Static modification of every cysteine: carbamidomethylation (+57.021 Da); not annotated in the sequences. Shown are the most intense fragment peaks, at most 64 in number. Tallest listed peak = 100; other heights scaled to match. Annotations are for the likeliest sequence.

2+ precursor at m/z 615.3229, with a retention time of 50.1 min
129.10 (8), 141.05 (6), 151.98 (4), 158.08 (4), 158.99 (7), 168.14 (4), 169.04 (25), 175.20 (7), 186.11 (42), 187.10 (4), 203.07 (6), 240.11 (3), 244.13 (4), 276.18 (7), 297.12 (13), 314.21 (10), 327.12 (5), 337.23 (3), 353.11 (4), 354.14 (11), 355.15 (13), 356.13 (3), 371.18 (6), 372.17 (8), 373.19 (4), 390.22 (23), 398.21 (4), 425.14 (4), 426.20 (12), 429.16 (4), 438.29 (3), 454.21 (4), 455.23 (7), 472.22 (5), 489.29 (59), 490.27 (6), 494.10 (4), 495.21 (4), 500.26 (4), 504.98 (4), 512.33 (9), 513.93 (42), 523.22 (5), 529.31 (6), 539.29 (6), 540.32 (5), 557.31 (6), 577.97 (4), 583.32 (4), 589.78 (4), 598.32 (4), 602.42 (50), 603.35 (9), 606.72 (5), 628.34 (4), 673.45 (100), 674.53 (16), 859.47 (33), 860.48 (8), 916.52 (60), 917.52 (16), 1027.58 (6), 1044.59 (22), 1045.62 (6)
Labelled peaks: 175.20 y1, 276.18 y2, 390.22 y3, 489.29 y4, 602.42 y5, 673.45 y6, 337.23 y6^2+, 859.47 y7, 916.52 y8, 1044.59 y9, 186.11 b2, 314.21 b3, 371.18 b4, 557.31 b5, 628.34 b6, 372.17 y3-H2O, 472.22 y4-NH3, 513.93 y9-H2O^2+, 168.14 b2-H2O, 169.04 b2-NH3, 297.12 b3-NH3, 353.11 b4-H2O, 354.14 b4-NH3, 539.29 b5-H2O, 529.31 a5, 490.27 y4 isotope, 603.35 y5 isotope, 674.53 y6 isotope, 860.48 y7 isotope, 917.52 y8 isotope, 1045.62 y9 isotope
Peptide matches:
#1 GQQGWAIVNTR - almost certain, 99%
PTMs: none | Calculated monoisotopic mass: 1228.6313 Da | Mass error: -0.0 ppm | Share of listed intensity explained: 79% | Bonds covered: 9 of 10 | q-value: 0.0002 | Observed mass: 1228.631 Da | Residues whose order the peaks leave open: G1-Q2

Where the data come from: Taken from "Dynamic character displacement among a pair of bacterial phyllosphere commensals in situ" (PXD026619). The study covers Rhizobium sp. Leaf68 and Sphingomonas sp. Leaf257. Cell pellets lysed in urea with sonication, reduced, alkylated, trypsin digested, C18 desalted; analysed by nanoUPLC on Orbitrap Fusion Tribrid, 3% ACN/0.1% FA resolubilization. Proteins were proteolysed with trypsin. Which instrument and fragmentation? Orbitrap Fusion and HCD. MS2 resolution: low (0.5 m/z tolerance).